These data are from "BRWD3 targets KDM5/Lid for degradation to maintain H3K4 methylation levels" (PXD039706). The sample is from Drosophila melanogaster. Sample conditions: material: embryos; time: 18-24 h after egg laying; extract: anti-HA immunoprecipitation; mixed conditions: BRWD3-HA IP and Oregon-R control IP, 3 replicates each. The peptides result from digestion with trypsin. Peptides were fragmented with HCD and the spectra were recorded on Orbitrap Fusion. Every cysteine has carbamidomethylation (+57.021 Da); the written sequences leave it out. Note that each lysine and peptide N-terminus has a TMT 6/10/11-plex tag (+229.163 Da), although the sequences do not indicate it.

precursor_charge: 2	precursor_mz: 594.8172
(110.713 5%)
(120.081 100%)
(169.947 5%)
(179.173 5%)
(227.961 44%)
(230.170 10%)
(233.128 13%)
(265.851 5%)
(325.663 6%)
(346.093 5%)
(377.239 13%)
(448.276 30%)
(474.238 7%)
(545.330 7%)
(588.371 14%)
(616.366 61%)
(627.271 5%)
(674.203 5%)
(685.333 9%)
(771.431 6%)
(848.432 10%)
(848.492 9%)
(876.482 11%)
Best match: FAPAPYFF
P(correct): 98%
Modified residues: only the fixed ones
Formula: C60[13C]4H82N9[15N]O12
Intensity explained: 66%
Protein: RE26528p (BcDNA:RE26528, Q8SWS3)
Taxon: Drosophila melanogaster
Residues whose order the peaks leave open: P5-Y6
Assigned peaks: imm. F = 120.081, intact tag = 230.170, b1 = 377.239, b2 = 448.276, b3 = 545.330, a4 = 588.371, b4 = 616.366, a6 = 848.492, b6 = 876.482